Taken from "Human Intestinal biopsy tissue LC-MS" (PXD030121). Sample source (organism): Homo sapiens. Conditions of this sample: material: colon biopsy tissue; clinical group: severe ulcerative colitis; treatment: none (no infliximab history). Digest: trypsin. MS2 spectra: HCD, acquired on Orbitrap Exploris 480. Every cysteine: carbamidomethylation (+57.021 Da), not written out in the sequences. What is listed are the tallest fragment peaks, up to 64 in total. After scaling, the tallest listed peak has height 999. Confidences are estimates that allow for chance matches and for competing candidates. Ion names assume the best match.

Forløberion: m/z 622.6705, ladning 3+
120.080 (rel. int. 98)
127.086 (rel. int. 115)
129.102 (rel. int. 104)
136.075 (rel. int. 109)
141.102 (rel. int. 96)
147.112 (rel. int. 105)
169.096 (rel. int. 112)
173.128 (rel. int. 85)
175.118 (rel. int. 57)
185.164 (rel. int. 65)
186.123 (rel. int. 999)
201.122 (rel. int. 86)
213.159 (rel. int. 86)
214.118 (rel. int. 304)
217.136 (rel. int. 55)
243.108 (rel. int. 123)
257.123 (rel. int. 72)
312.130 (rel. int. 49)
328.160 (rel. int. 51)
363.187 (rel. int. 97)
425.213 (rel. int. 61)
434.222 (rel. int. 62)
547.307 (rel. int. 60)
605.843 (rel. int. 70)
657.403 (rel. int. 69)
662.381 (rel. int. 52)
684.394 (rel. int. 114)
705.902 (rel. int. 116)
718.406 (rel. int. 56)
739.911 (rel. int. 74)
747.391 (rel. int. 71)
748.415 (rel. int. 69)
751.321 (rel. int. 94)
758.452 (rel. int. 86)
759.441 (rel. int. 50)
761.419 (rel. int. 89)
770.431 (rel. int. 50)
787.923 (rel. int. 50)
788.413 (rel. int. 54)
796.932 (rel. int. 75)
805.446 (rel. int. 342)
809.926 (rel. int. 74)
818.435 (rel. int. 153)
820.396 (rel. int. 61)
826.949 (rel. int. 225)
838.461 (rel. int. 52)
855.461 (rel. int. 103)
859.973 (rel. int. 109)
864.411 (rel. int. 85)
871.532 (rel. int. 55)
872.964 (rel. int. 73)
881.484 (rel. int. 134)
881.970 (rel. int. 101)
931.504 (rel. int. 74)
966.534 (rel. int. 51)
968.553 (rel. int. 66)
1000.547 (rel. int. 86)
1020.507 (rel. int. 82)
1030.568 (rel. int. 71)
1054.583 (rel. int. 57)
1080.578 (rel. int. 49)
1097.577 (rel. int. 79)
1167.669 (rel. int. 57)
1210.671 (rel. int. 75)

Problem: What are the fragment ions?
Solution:
  147.112 y1 +K
  363.187 y3 +TD
  434.222 y4 +A
  547.307 y5 +L
  718.406 y6 +K(carb)
  855.461 y7 +H
  968.553 y8 +L
  1210.671 y10 +LE
  605.843 y10(2+)
  662.381 y11(2+) +L
  705.902 y12(2+) +S
  826.949 y14(2+) +NQ
  214.118 b2 +NV
  328.160 b3 +N
  129.102 y1-H2O
  761.419 y13-NH3(2+)
  818.435 y14-NH3(2+)
  186.123 a2
  173.128 internal SL-CO
  201.122 internal SL
  243.108 internal NQ

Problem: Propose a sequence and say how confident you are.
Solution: NVNQSLLELHK(carb)LATDK
Probability: 0.90

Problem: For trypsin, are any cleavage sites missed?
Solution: Zero missed sites.

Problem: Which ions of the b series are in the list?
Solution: b2 and b3.